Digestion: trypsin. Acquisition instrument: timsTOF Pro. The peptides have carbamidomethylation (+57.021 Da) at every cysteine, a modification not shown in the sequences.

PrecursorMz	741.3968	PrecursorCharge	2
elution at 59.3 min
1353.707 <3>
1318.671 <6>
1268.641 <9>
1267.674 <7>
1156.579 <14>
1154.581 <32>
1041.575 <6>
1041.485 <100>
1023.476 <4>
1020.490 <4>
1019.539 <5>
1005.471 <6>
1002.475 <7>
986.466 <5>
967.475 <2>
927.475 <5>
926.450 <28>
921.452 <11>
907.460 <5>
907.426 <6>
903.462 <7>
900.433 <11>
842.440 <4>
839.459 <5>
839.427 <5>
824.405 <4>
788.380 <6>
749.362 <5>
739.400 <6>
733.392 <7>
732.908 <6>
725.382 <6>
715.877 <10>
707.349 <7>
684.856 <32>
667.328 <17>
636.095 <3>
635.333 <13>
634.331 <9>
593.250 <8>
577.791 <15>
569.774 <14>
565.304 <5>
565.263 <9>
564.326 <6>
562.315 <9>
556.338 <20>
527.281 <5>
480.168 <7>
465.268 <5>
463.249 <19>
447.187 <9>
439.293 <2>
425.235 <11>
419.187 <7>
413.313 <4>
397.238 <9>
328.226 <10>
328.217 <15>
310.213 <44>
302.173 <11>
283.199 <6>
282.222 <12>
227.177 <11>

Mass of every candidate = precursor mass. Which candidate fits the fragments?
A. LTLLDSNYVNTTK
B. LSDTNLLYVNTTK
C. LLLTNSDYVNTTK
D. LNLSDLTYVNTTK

A
For the b and y ions, the match counts are 14 for A, 5 for B, 7 for C and 5 for D.

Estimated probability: 99%
Assigned peaks: 227.177 = int LL | 310.213 = b3-H2O | 328.226 = b3 | 463.249 = y4 | 556.338 = b5 | 562.315 = y5 | 577.791 = y10++ | 634.331 = y11++ | 684.856 = y12++ | 725.382 = y6 | 739.400 = b7-H2O | 839.427 = y7 | 903.462 = b8-NH3 | 926.450 = y8 | 1019.539 = b9 | 1023.476 = y9-H2O | 1041.485 = y9 | 1154.581 = y10 | 1267.674 = y11 | 1318.671 = b12-NH3